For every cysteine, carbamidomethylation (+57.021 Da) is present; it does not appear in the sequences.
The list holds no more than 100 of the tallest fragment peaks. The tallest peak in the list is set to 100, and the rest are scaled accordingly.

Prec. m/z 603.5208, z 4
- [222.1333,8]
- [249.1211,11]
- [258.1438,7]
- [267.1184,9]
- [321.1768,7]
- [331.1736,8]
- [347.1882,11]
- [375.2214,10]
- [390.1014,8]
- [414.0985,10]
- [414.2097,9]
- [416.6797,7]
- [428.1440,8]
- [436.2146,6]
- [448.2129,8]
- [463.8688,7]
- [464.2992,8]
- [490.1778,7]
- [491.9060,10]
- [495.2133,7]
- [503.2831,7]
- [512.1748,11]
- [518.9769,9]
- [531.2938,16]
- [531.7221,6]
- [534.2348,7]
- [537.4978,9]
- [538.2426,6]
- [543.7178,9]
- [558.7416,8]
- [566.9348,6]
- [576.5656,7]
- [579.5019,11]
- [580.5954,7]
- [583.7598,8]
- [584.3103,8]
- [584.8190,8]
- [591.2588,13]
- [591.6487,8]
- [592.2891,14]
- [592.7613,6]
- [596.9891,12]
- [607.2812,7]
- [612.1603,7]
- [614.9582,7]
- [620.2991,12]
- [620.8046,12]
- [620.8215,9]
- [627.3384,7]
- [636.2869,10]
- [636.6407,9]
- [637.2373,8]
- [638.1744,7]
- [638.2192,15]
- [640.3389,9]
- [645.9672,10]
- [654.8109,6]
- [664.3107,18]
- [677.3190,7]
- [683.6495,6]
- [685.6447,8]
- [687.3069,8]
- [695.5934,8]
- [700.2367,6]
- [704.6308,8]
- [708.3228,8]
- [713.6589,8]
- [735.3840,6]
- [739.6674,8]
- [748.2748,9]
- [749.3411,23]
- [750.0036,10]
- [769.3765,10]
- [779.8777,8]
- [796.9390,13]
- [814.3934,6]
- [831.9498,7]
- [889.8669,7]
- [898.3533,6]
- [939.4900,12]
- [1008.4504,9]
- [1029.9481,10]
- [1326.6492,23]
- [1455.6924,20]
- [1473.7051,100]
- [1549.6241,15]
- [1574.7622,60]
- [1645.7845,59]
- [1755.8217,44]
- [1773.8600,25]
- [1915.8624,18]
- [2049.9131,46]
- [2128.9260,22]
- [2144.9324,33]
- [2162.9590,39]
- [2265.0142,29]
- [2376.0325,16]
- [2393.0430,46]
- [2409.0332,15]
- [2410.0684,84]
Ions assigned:
375.2214	y3 +VEK
503.2831	y4 +Q
640.3389	y5 +H
769.3765	y6 +E
939.4900	y8 +GL
620.2991	y10++ +HY
1326.6492	y11 +S
1473.7051	y12 +F
491.9060	y12+++
1574.7622	y13 +T
1645.7845	y14 +A
1773.8600	y15 +Q
683.6495	y17+++ +DC
2162.9590	y18 +N
249.1211	b2 +FT
638.2192	b5 +NDC
258.1438	y2-H2O
654.8109	y11-H2O++
1455.6924	y12-H2O
814.3934	y14-H2O++
1755.8217	y15-H2O
1915.8624	y16-H2O
2144.9324	y18-H2O
748.2748	b6-H2O
620.8046	y10++ isotope
Match: FTNDCQATFSHYGLEHQVEK - confident
PTMs: only the fixed ones | Molecular formula: C105H151N29O35S | Calculated monoisotopic mass: 2410.0648 Da | Precursor error: -4.4 ppm | Backbone bonds with an ion: 13 of 19 | Source protein: Polypeptide-transport-associated domain protein FtsQ-type (Amuc_0662, B2UPW4) | Position in protein: 235-254 | Taxon: Akkermansia muciniphila | Measured neutral mass: 2410.054 Da

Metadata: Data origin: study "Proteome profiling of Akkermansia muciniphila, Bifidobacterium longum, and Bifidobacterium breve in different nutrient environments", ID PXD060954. The biological source of the sample is Akkermansia muciniphila ATCC BAA-835. Conditions of this sample: strain: ATCC BAA-835; treatment: monoculture; medium: BHI base medium; material: cell pellet; time: 24 h. enzyme=trypsin. What were the spectra measured on? timsTOF Pro.